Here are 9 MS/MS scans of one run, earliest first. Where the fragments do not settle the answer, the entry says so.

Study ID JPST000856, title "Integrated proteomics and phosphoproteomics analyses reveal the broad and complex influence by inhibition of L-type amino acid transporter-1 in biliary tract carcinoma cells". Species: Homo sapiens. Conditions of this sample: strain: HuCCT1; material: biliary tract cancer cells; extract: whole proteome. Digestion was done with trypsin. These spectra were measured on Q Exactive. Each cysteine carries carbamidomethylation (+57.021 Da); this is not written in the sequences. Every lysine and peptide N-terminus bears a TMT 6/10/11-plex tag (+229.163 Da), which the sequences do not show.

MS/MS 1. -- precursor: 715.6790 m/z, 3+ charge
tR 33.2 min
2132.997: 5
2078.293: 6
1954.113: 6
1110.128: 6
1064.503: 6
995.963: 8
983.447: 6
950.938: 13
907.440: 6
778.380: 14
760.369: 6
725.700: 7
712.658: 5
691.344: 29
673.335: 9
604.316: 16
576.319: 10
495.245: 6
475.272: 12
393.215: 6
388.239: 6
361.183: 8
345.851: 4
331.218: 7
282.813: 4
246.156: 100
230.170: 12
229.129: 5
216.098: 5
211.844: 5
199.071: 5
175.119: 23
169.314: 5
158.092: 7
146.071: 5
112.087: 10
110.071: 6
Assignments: imm. R-NH3 at 112.087, y1-NH3 at 158.092, y1 at 175.119, internal SQ at 216.098, y2-NH3 at 229.129, tag ion at 230.170, y2 at 246.156, b1 at 331.218, y3 at 361.183, b2 at 388.239, b3 at 475.272, a4 at 576.319, b4 at 604.316, b5-H2O at 673.335, b5 at 691.344, b6-H2O at 760.369, b6 at 778.380, b9 at 1064.503
Potential peptides:
1. TGSESSQTGTSTTSSRN(+0.98)AR | 75%
2. TGSESSQ(+0.98)TGTSTTSSRNAR | 10%
3. TGSESSQTGTSTTSSRNAR selected as M+1 | 5%
Source protein: Eukaryotic translation initiation factor 4B (EIF4B, P23588)

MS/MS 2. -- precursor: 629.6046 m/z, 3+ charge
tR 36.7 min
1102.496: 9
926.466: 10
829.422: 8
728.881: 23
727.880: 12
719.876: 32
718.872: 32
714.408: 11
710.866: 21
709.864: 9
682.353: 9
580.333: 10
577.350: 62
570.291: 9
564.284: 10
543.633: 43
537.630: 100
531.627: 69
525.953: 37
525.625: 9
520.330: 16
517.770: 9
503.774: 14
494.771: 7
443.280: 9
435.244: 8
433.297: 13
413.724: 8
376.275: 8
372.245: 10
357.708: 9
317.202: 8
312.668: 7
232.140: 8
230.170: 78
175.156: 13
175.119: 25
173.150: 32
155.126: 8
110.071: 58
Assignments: imm. H at 110.071, tag ion at 230.170, b1 at 317.202, y5 2+ at 357.708, y1 at 376.275, y2 at 433.297, y3 at 520.330, y4 at 577.350, y5 at 714.408
Potential peptides:
1. SAS(+79.97)RS(+79.97)GS(+79.97)AHGSGK | 80%

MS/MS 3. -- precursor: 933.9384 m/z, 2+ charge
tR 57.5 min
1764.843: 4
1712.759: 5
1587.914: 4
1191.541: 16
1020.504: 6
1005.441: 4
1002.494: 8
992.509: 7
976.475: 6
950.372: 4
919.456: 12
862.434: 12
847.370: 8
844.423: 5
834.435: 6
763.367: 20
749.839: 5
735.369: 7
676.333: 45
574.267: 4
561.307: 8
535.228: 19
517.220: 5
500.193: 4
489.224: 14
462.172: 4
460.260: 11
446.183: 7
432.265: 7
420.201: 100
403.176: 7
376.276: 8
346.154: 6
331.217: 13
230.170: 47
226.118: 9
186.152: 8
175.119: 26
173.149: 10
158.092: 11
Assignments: y1-NH3 at 158.092, y1 at 175.119, internal PQ at 226.118, tag ion at 230.170, b1 at 331.217, y3-NH3 at 346.154, y4-NH3 at 403.176, y4 at 420.201, a2 at 432.265, b2 at 460.260, y5 at 535.228, b3 at 561.307, b4 at 676.333, a5 at 735.369, b5 at 763.367, a6 at 834.435, b6-H2O at 844.423, y8 at 847.370, b6 at 862.434, b7 at 919.456, a8 at 992.509, b8-H2O at 1002.494, y10 at 1005.441, b8 at 1020.504, y12 at 1191.541
Potential peptides:
1. TETDSVGTPQSN(+0.98)GGMR | 99%
Modified residues: deamidation on N12
Source protein: Rac GTPase-activating protein 1 (RACGAP1, Q9H0H5)

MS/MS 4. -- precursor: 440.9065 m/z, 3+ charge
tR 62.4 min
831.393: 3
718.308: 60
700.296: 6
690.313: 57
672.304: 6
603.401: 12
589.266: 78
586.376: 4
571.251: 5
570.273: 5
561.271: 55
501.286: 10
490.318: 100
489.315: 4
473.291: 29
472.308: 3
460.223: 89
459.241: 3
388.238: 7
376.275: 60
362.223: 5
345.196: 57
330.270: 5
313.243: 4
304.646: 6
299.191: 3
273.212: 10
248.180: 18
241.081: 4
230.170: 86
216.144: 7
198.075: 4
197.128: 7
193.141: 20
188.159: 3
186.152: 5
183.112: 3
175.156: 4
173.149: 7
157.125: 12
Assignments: tag ion at 230.170, b1 at 345.196, y1 at 376.275, b2 at 460.223, y2-H2O at 472.308, y2-NH3 at 473.291, y2 at 490.318, a3 at 561.271, b3-H2O at 571.251, y3-NH3 at 586.376, b3 at 589.266, y3 at 603.401, a4 at 690.313, b4-H2O at 700.296, b4 at 718.308, b5 at 831.393
Potential peptides:
1. N(+0.98)DEELNK | 99%
Modified residues: deamidation on N1

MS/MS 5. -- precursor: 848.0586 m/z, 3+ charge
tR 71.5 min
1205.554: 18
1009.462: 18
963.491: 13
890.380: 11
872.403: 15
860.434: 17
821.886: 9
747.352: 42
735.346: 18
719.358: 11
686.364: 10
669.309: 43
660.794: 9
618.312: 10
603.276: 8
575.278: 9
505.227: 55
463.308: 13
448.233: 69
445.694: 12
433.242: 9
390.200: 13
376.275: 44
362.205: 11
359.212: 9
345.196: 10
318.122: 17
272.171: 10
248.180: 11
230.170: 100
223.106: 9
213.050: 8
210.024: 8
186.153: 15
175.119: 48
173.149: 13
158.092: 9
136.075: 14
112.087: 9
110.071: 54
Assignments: imm. H at 110.071, imm. R-NH3 at 112.087, y1-NH3 at 158.092, y1 at 175.119, tag ion at 230.170, y2-NH3 at 318.122, a1 at 362.205, b1 at 390.200, y3 at 448.233, b2 at 505.227, b3 at 618.312, y11-NH3 2+ at 660.794, y11 2+ at 669.309, a4 at 719.358, y6 at 735.346, b4 at 747.352, b5 at 860.434, y7 at 872.403, y8 at 1009.462, b8 at 1205.554
Potential peptides:
1. CDLELETN(+0.98)GRDHHTADLCR | 90%
Modified residues: deamidation on N8
Source protein: Protein-glutamine gamma-glutamyltransferase 2 (TGM2, P21980)

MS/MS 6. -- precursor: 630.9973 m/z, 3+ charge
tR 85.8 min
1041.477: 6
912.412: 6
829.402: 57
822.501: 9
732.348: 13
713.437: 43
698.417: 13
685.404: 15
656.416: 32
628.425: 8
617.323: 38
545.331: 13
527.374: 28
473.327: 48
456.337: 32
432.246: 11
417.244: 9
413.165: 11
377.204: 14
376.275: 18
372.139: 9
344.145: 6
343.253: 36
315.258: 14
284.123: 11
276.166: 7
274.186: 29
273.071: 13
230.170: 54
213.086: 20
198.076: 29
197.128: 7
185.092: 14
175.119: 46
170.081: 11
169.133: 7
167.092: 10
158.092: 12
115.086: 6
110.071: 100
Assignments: imm. H at 110.071, y1-NH3 at 158.092, y1 at 175.119, internal PD-CO at 185.092, internal PD at 213.086, tag ion at 230.170, internal PDA at 284.123, a1 at 315.258, b1 at 343.253, internal PDAE at 413.165, y3 at 417.244, b2 at 456.337, b3 at 527.374, y5 at 617.323, a4 at 628.425, b4 at 656.416, b5 at 713.437, y6 at 732.348, y7 at 829.402, y9 at 1041.477
Potential peptides:
1. LLAEGHPDPDAELQ(+0.98)R | 98%
Modified residues: deamidation on Q14
Source protein: RNA-binding protein 25 (RBM25, P49756)

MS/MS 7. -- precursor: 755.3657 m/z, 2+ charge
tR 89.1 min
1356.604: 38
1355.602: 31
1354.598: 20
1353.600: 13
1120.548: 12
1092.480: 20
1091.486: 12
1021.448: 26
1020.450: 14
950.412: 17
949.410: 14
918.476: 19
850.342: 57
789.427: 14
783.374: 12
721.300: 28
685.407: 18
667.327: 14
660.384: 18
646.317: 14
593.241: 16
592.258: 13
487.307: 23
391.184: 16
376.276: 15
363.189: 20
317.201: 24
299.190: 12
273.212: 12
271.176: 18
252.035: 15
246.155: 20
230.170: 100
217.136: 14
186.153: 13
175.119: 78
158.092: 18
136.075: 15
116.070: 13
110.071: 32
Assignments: y1-NH3 at 158.092, y1 at 175.119, tag ion at 230.170, y2-NH3 at 271.176, b3 at 592.258, y6 at 660.384, b4 at 721.300, y7 at 789.427, b5 at 850.342, y8 at 918.476, b6 at 949.410, b6 isotope at 950.412, b7 at 1020.450, b8 at 1091.486
Potential peptides:
1. CSN(+0.98)EEVAAMIR | 85%
2. SCN(+0.98)EEVAAMIR | 10%
Modified residues: deamidation on N3
Source protein: Inverted formin-2 (INF2, Q27J81)

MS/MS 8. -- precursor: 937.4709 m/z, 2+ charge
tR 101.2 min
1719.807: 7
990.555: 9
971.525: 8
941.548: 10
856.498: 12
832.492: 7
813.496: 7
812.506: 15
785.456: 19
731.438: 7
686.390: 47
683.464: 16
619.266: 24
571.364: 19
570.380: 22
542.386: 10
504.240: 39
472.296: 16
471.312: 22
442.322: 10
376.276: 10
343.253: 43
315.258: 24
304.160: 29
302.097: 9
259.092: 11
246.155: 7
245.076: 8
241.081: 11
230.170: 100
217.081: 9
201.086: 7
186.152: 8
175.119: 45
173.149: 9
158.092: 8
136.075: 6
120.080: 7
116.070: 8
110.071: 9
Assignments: y1-NH3 at 158.092, y1 at 175.119, internal AE at 201.086, tag ion at 230.170, internal Q(+0.98)Q(+0.98) at 259.092, internal ADD at 302.097, y2 at 304.160, a1 at 315.258, b1 at 343.253, b2 at 471.312, y4 at 504.240, a3 at 542.386, b3 at 570.380, y5 at 619.266, b4 at 683.464, b5 at 812.506, b6 at 941.548
Potential peptides:
1. IQVLQ(+0.98)Q(+0.98)QADDAEER | 95%
Modified residues: deamidation on Q5 and deamidation on Q6

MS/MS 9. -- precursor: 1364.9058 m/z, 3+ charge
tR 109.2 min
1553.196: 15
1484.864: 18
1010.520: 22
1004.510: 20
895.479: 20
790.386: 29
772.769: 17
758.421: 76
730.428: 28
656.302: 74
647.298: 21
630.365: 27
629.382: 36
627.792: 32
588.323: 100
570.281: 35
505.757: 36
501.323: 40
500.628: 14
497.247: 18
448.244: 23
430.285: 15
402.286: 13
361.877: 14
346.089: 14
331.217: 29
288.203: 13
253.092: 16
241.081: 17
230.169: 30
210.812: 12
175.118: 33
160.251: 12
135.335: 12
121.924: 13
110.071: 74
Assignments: imm. H at 110.071, y1 at 175.118, tag ion at 230.169, internal HD at 253.092, y2 at 288.203, b1 at 331.217, internal DDD at 346.089, a2 at 402.286, b2 at 430.285, b6 2+ at 448.244, b7-NH3 2+ at 497.247, b3 at 501.323, b7 2+ at 505.757, b8 2+ at 570.281, y4 at 588.323, b9 2+ at 627.792, b4 at 630.365, b10-H2O 2+ at 647.298, b10 2+ at 656.302, a5 at 730.428, b5 at 758.421, y6 at 790.386, b6 at 895.479, y8 at 1004.510
Potential peptides:
1. TVAQ(+0.98)QHDEDGIEEEDDDDDEIDDDDTISDWNLR | 45%
2. TVAQQ(+0.98)HDEDGIEEEDDDDDEIDDDDTISDWNLR | 45%
Source protein: Transportin-1 (TNPO1, Q92973)